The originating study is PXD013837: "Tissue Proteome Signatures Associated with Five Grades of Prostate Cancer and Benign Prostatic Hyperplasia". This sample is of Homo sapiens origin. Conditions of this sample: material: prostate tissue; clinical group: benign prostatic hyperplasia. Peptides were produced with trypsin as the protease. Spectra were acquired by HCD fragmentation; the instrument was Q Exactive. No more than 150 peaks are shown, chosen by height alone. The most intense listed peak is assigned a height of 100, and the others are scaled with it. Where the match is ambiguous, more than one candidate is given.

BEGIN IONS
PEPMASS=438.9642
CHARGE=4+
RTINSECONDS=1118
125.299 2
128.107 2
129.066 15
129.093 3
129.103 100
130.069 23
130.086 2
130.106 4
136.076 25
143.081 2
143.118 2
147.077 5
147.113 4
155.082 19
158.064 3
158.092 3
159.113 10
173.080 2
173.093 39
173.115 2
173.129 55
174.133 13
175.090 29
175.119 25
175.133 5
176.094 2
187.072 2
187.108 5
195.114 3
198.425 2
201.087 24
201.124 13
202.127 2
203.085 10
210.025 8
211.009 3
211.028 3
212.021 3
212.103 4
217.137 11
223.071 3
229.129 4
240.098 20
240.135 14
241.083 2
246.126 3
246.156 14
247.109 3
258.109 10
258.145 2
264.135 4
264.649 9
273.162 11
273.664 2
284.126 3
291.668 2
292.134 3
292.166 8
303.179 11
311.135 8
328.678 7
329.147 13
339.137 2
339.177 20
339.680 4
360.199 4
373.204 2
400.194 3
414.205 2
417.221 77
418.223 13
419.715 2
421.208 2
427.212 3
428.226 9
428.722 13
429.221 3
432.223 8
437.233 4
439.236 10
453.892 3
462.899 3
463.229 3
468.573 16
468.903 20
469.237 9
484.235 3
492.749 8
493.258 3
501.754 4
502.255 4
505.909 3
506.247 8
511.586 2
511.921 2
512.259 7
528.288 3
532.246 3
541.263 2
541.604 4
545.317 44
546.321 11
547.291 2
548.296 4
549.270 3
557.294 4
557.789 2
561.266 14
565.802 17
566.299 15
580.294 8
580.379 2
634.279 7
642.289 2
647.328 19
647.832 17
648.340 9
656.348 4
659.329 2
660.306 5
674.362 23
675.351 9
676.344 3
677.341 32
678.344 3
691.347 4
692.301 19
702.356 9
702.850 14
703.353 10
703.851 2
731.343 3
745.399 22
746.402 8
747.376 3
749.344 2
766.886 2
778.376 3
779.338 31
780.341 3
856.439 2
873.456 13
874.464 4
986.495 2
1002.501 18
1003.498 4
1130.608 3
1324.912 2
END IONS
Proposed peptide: MAEQYKEQAEKGNAR
Chance of being right: 0.99
Monoisotopic mass: 1751.8261 Da; Error: +0.9 ppm; Intensity explained: 43%; Bond coverage: 12 of 14; Protein's organism: Homo sapiens; Measured neutral mass: 1751.828 Da
Ions assigned: imm(Y) (136.08); y1-NH3 (158.09); a2 (175.09); y1 (175.12); a2 13C (176.09); b2 (203.09); y2-NH3 (229.13); y2 (246.16); y5-NH3(2+) (264.65); y5(2+) (273.16); y5(2+) 13C (273.66); internal AEQ-H2O (311.14); y6-H2O(2+) (328.68); internal AEQ (329.15); y3 (360.20); y7(2+) (373.20); y4-NH3 (400.19); y4 (417.22); y4 13C (418.22); internal YKE (421.21); y8-H2O(2+) (428.23); y8-NH3(2+) (428.72); y8-NH3(2+) 13C (429.22); y8(2+) (437.23); y9-H2O(2+) (492.75); y9(2+) (501.75); y9(2+) 13C (502.26); y5-NH3 (528.29); y5 (545.32); y5 13C (546.32); internal EQYK (549.27); y10-NH3(2+) (557.29); y10(2+) (565.80); y10(2+) 13C (566.30); y11(2+) (647.33); y11(2+) 13C (647.83); y11(2+) 13C2 (648.34); y6-H2O (656.35); b11-NH3(2+) (660.31); y6 (674.36); y12-H2O(2+) (702.36); y12-NH3(2+) (702.85); y12-NH3(2+) 13C (703.35); y12-NH3(2+) 13C2 (703.85); y7 (745.40); y7 13C (746.40); y13-H2O(2+) (766.89); y8-NH3 (856.44); y8 (873.46); y8 13C (874.46); y9 (1002.50); y9 13C (1003.50); y10 (1130.61)